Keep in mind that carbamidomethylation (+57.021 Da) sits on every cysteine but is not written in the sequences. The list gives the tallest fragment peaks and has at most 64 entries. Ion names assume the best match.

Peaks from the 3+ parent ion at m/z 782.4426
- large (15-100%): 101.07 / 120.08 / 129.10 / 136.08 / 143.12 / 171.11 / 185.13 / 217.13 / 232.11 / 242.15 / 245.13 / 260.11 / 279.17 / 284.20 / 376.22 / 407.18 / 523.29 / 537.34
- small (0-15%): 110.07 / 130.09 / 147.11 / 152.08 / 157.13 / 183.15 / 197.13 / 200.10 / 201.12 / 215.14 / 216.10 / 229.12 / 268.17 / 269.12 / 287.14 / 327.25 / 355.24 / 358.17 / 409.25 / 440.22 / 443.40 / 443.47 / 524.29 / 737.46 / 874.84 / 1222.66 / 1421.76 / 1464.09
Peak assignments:
- 147.11: y1
- 409.25: y3
- 537.34: y4
- 737.46: y6
- 1222.66: y11
- 1421.76: y13
- 171.11: b2
- 284.20: b3
- 355.24: b4
- 129.10: y1-H2O
- 130.09: y1-NH3
- 143.12: a2
- 242.15: int. GIA
- 269.12: int. ASQ-H2O
- 287.14: int. ASQ
- 101.07: imm(Q)
- 136.08: imm(Y)
Best candidate: IGIASQALGLAQGALDETVKYVK
Certainty: highly likely
Elemental formula: C105H177N27O33
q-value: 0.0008
Source protein: Cyclohex-1-ene-1-carbonyl-CoA dehydrogenase (bcd, A0A0B7GY05)
Position in protein: 246-268

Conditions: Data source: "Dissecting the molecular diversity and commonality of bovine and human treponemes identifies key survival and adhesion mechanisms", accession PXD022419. The sample: material: cell pellet. The peptides come from proteins digested with trypsin. The peptides were measured on Q Exactive.